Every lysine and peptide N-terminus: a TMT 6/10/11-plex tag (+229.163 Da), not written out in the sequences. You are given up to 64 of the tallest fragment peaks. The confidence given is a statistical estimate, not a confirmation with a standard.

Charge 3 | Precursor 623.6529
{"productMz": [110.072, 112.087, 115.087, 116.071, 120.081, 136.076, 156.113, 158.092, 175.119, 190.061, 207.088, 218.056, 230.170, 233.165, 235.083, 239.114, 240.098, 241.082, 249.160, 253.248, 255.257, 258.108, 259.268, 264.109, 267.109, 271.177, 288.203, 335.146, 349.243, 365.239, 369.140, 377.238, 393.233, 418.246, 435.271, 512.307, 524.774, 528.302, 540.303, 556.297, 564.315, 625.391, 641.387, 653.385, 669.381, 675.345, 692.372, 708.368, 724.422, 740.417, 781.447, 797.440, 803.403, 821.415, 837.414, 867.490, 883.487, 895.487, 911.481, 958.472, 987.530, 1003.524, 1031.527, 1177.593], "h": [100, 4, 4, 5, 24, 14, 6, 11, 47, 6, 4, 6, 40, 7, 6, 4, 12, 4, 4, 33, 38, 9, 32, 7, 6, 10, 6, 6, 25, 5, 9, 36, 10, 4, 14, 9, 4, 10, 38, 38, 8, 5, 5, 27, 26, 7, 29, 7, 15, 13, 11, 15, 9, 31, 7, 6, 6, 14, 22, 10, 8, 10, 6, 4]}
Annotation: none made
Match: unknown

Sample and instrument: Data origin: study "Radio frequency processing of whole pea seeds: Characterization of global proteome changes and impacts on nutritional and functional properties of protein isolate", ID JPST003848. The sample was prepared from Lathyrus oleraceus subsp. oleraceus. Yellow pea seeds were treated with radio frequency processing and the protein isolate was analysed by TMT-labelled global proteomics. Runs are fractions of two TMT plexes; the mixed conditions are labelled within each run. Conditions of this sample: material: seed protein isolate. Digestion protease: trypsin. MS used: Q Exactive.